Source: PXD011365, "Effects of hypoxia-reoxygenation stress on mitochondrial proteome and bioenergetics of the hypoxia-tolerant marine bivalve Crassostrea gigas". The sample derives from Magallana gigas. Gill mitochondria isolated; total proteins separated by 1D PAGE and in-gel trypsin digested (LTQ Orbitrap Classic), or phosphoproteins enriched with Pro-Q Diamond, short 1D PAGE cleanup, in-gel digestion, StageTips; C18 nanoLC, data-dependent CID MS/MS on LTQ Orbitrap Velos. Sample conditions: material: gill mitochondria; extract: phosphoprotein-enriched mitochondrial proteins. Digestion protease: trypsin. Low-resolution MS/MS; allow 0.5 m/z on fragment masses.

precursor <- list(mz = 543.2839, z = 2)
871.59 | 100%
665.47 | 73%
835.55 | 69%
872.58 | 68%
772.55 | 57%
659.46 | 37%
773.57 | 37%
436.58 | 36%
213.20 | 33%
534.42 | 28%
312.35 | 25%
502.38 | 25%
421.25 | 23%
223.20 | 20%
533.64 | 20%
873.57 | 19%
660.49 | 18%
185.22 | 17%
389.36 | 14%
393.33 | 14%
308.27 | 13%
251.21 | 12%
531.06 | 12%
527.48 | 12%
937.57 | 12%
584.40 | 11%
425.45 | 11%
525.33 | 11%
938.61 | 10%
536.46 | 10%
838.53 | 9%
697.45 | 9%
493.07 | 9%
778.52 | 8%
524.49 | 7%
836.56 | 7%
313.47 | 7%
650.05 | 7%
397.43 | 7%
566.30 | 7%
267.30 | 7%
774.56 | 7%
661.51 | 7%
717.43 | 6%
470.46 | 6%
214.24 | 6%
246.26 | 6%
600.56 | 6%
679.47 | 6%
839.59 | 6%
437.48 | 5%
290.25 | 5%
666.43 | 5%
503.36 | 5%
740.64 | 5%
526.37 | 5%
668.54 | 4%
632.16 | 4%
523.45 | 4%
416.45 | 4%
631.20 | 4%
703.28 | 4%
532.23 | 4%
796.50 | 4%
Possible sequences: {"SYGLYIVDR": "very high"}
Chemical formula: C50H76N12O15; Precursor mass error: -1.9 ppm; Intensity explained: 34%; Backbone bonds with an ion: 6 of 8; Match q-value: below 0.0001; Measured neutral mass: 1084.553 Da; Order not fixed by the main ion series: S1-Y2, D8-R9
What each peak is:
871.59 | 100% unknown
665.47 | 73% y(5)
835.55 | 69% y(7)
872.58 | 68% unknown
772.55 | 57% unknown
659.46 | 37% unknown
773.57 | 37% unknown
436.58 | 36% unknown
213.20 | 33% unknown
534.42 | 28% precursor-H2O++
312.35 | 25% unknown
502.38 | 25% y(4)
421.25 | 23% b(4)
223.20 | 20% a(2)
533.64 | 20% unknown
873.57 | 19% unknown
660.49 | 18% unknown
185.22 | 17% unknown
389.36 | 14% y(3)
393.33 | 14% a(4)
308.27 | 13% b(3)
251.21 | 12% b(2)
531.06 | 12% unknown
527.48 | 12% unknown
937.57 | 12% unknown
584.40 | 11% b(5)
425.45 | 11% unknown
525.33 | 11% unknown
938.61 | 10% unknown
536.46 | 10% unknown
838.53 | 9% unknown
697.45 | 9% b(6)
493.07 | 9% unknown
778.52 | 8% y(6) or b(7)-H2O
524.49 | 7% unknown
836.56 | 7% y(7) isotope
313.47 | 7% unknown
650.05 | 7% unknown
397.43 | 7% unknown
566.30 | 7% b(5)-H2O
267.30 | 7% unknown
774.56 | 7% unknown
661.51 | 7% unknown
717.43 | 6% unknown
470.46 | 6% unknown
214.24 | 6% unknown
246.26 | 6% unknown
600.56 | 6% unknown
679.47 | 6% b(6)-H2O
839.59 | 6% unknown
437.48 | 5% unknown
290.25 | 5% unknown
666.43 | 5% y(5) isotope
503.36 | 5% y(4) isotope
740.64 | 5% unknown
526.37 | 5% unknown
668.54 | 4% unknown
632.16 | 4% unknown
523.45 | 4% unknown
416.45 | 4% unknown
631.20 | 4% unknown
703.28 | 4% unknown
532.23 | 4% unknown
796.50 | 4% b(7)